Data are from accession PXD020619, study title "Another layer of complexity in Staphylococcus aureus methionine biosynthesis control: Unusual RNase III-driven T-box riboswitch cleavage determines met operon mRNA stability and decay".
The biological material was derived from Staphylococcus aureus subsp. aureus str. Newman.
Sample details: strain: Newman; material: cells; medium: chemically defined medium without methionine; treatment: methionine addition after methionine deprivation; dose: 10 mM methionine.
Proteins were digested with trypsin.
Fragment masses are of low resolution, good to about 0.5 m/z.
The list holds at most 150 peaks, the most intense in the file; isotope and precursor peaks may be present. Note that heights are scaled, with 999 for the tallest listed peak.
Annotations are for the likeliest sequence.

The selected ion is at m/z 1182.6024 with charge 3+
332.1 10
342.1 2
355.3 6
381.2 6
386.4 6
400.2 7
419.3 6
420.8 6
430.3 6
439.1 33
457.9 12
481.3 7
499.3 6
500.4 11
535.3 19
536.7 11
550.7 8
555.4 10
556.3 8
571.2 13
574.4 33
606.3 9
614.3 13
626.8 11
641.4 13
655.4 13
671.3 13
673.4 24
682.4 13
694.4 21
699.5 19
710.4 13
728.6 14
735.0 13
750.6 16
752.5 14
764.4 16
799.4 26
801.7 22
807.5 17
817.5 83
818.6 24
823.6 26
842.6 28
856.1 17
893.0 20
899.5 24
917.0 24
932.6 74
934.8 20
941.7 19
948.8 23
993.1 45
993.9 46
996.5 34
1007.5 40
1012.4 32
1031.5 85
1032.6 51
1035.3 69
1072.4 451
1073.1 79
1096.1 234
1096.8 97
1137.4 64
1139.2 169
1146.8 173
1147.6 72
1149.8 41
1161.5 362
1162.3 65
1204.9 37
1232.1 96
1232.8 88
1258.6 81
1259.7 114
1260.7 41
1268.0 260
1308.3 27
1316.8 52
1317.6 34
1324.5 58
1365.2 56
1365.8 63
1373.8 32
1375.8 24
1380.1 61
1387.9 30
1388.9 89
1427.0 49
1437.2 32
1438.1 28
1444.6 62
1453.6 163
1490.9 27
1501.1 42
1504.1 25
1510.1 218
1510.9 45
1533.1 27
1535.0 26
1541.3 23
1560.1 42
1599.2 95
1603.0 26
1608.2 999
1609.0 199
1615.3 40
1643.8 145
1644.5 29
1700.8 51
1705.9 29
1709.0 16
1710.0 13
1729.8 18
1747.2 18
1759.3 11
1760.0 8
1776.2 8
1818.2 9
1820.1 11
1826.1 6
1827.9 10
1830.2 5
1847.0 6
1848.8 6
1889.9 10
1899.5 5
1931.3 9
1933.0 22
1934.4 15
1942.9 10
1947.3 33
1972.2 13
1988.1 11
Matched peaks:
- y6, 574.4
- y8 +EN, 817.5
- y9 +D, 932.6
- y10 +V, 1031.5
- y11 +D, 1146.8
- y12 +L, 1259.7
- y13 +K, 1387.9
- y13²⁺, 694.4
- y19²⁺, 993.1
- y21²⁺ +YE, 1139.2
- y23²⁺ +AD, 1232.1
- y24²⁺ +A, 1268.0
- y25²⁺ +L, 1324.5
- y26²⁺ +E, 1388.9
- y27²⁺ +E, 1453.6
- y28²⁺ +L, 1510.1
- y30²⁺ +PV, 1608.2
- y30³⁺, 1072.4
- y31²⁺ +A, 1643.8
- y31³⁺, 1096.1
- b8, 899.5
- b18, 1933.0
- b25²⁺, 1365.2
- y8-H2O, 799.4
- b23²⁺ or y24-H2O²⁺, 1258.6
- y30-H2O²⁺ or y30-NH3²⁺, 1599.2
- y8 13C, 818.6
- y10 13C, 1032.6
- y11 13C, 1147.6
- y12 13C, 1260.7
Putative peptide: M[+15.9949]IAPVLEELAADYEGKADILKLDVDENPSTAAK 99%
Modifications: oxidation on M1
Formula: C155H253N37O55S
Calculated mass: 3544.7858 Da
Error: -0.1 ppm
Explained intensity: 57%
Bond coverage: 18 of 32
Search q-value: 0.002
Precursor neutral mass: 3544.785 Da
Residues whose order the peaks leave open: M1-I2, P4-V5, A11-D12, Y13-E14, G15-D18, E26-N27, P28-K33